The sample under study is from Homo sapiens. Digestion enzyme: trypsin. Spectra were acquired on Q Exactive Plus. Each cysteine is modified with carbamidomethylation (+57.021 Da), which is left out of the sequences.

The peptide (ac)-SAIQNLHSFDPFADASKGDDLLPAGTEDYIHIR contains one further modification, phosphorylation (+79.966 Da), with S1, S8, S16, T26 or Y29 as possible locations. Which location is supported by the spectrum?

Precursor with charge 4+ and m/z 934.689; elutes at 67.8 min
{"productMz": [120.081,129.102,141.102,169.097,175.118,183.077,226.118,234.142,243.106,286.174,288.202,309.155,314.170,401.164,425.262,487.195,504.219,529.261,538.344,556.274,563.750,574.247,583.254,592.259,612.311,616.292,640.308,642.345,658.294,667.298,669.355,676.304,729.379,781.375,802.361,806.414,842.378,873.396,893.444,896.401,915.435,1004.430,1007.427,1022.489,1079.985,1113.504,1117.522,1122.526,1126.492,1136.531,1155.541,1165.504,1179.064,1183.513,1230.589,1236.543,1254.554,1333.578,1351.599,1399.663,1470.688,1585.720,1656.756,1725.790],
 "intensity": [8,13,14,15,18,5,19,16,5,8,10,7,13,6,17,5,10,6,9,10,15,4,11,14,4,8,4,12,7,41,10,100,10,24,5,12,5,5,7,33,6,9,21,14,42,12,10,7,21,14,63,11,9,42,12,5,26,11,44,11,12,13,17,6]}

Compatible with y5 at 781.375 and y6 at 896.401: Y29. Not compatible: T26. When tested against y11^2+ at 676.304, y9 at 1183.513 and y11 at 1351.599, the placement at Y29 holds and the placement at S16 does not. The site that agrees with y11^2+ at 676.304, b10 at 1155.541 and y11 at 1351.599 is Y29 and not S8. The modified site is Y29, giving (ac)-SAIQNLHSFDPFADASKGDDLLPAGTEDY(ph)IHIR.

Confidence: 99%
Interpreted peaks: immonium F at 120.081; int. PA-28 at 141.102; int. PA at 169.097; y1 at 175.118; b2-18 at 183.077; int. PAG at 226.118; a3 at 286.174; y2 at 288.202; b3 at 314.170; int. GDDL at 401.164; y3 at 425.262; int. HSFD at 487.195; y7-18^2+ at 504.219; y4 at 538.344; b5 at 556.274; y8^2+ at 563.750; y9-18^2+ at 583.254; y9^2+ at 592.259; y11-18^2+ at 667.298; b6 at 669.355; y11^2+ at 676.304; y5 at 781.375; b7 at 806.414; b8 at 893.444; y6 at 896.401; y7-18 at 1007.427; b20^2+ at 1079.985; y8 at 1126.492; b21^2+ at 1136.531; b10 at 1155.541; y9-18 at 1165.504; y9 at 1183.513; y10-18 at 1236.543; y10 at 1254.554; y11 at 1351.599; b12 at 1399.663; b13 at 1470.688; b14 at 1585.720; b15 at 1656.756; b16-18 at 1725.790